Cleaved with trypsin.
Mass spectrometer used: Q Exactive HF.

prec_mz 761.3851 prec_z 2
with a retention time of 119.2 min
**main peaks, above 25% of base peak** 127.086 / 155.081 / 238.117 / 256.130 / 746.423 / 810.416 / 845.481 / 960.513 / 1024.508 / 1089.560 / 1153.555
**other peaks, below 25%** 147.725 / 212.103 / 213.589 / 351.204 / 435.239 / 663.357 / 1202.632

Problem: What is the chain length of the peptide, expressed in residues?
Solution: The peptide has 13 residues.

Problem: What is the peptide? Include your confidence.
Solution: GPTLEDVFIDLM(+15.99)R
Assignment confidence: 0.99

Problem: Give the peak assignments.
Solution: a2 (127.086) | b2 (155.081) | b3-H2O (238.117) | b3 (256.130) | b4-H2O (351.204) | y3 (435.239) | y5 (663.357) | y6-CH4SO (746.423) | y6 (810.416) | y8-CH4SO (960.513) | y8 (1024.508) | y9-CH4SO (1089.560) | y9 (1153.555)

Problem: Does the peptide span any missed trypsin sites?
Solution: No site was missed.

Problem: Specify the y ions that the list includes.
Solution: y3, y5, y6, y8 and y9.

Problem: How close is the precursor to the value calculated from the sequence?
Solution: Expected m/z 761.3845; deviation +0.8 ppm.